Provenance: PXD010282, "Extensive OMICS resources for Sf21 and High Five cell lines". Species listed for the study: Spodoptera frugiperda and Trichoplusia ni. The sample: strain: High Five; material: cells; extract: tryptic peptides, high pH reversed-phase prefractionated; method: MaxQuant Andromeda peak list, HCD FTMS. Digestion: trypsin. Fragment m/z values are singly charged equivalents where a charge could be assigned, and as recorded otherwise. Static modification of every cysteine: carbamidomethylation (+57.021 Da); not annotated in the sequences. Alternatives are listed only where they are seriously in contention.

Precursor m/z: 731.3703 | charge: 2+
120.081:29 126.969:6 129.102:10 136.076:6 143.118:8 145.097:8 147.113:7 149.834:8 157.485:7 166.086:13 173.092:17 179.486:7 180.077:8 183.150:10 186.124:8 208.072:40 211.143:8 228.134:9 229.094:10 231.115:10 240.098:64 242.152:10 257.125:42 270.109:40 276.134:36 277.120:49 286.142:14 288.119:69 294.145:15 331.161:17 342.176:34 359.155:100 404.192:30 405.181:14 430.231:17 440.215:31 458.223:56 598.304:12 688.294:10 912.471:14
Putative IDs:
1. ATDAVINNLQQQF 50%
2. ATDAVINNIQQQF 50%
These differ only by I and L, which have the same mass.
Observed mass: 1460.726 Da
Explained peaks, taking the likeliest candidate: {"immonium F": 120.081, "a2": 145.097, "y1": 166.086, "b2": 173.092, "int. IN": 228.134, "int. NN": 229.094, "int. QQ": 257.125, "b3-H2O": 270.109, "y2-H2O": 276.134, "y2-NH3": 277.120, "b3": 288.119, "y2": 294.145, "a4": 331.161, "int. INN": 342.176, "b4": 359.155, "y3-H2O": 404.192, "y3-NH3": 405.181, "a5": 430.231, "b5-H2O": 440.215, "b5": 458.223, "b9": 912.471}